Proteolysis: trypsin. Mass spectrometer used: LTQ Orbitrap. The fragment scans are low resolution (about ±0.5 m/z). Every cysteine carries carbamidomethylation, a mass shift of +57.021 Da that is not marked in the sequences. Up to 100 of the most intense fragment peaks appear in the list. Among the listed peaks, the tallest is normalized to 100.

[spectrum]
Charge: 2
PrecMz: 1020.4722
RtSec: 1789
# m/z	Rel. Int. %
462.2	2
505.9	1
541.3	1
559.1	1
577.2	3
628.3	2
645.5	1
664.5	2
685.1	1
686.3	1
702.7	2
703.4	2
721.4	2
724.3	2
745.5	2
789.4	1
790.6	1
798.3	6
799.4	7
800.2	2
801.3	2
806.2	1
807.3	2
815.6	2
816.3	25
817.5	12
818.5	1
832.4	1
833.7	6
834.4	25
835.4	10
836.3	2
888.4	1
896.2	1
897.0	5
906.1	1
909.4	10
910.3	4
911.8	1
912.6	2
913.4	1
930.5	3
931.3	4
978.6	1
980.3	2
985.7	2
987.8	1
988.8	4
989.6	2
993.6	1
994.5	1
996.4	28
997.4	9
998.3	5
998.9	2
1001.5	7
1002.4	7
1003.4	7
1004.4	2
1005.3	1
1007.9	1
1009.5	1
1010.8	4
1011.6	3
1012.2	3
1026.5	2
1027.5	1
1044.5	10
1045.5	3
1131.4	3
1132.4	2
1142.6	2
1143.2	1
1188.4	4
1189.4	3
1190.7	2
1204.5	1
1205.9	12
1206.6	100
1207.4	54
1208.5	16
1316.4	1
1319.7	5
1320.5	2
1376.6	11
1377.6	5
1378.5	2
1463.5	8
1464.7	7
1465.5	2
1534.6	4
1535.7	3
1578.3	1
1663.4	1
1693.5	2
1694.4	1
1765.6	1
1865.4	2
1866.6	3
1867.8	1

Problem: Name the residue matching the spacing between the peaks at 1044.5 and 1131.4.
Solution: A difference of 86.9 is observed; it matches serine (S), residue mass 87.0.

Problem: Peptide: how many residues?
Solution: Length: 19 residues.

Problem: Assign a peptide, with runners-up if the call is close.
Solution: TFQEASGLPISGQM(ox)DDATR, probability 0.99

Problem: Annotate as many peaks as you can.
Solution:
  724.3 y6
  816.3 b8-H2O
  834.4 b8
  909.4 y8
  910.3 y8 13C
  931.3 b9
  996.4 y9
  997.4 y9 13C
  1026.5 b10-H2O
  1044.5 b10
  1045.5 b10 13C
  1131.4 b11
  1132.4 b11 13C
  1206.6 y11
  1207.4 y11 13C
  1319.7 y12
  1320.5 y12 13C
  1376.6 y13
  1377.6 y13 13C
  1534.6 y15
  1535.7 y15 13C

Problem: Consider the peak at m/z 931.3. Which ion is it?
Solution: m/z 931.3 is due to b9, that is, the first 9 residues (TFQEASGLP), charge 1+.